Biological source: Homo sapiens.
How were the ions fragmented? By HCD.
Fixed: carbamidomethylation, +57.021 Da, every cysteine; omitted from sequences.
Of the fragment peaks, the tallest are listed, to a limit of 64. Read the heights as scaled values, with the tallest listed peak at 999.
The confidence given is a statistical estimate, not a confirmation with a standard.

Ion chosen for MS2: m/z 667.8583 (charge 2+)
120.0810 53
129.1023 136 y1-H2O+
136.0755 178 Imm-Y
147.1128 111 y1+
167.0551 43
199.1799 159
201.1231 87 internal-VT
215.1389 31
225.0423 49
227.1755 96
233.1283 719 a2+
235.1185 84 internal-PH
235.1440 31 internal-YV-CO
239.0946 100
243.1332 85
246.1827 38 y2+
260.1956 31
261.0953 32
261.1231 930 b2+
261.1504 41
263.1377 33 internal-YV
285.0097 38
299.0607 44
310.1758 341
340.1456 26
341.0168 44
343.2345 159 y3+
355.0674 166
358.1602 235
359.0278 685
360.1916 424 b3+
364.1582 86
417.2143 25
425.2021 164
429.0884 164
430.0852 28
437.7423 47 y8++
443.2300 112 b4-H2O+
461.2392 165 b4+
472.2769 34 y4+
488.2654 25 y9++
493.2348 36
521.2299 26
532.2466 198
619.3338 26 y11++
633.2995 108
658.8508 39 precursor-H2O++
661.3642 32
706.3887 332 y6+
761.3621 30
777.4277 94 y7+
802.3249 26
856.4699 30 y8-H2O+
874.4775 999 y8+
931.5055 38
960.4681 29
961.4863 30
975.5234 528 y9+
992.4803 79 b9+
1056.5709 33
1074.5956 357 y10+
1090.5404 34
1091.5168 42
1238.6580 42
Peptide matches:
- PYVTPAPHEPVK [99%]
Mass error: -0.7 ppm
Matched intensity: 63%
Source protein: E3 ubiquitin-protein ligase MGRN1 (MGRN1, O60291)
Organism: Homo sapiens